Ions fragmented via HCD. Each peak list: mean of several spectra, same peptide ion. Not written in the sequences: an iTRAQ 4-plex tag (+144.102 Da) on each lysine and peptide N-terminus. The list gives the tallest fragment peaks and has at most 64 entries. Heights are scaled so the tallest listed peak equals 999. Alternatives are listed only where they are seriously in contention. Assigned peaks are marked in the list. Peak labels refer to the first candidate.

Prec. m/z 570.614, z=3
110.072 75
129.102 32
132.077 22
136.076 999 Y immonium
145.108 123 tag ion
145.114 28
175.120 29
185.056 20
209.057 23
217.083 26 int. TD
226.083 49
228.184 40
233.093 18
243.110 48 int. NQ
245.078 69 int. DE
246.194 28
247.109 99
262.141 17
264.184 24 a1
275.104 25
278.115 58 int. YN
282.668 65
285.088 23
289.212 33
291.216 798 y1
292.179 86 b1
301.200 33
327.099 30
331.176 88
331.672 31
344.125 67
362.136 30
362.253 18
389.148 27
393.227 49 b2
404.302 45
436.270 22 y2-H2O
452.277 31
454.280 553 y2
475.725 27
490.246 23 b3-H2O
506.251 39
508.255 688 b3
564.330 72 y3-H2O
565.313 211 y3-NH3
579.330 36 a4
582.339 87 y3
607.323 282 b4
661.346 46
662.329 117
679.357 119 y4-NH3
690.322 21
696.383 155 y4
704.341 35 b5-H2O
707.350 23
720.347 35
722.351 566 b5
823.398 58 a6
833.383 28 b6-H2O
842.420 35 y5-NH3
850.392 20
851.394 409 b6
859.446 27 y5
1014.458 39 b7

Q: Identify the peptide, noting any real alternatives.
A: FTDVDEYNQYK
Reliability: confident

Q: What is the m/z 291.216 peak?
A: mz=291.216; ion=y1; description=the last residue (K), charge 1+

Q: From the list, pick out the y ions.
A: y1, y2, y3, y4 and y5.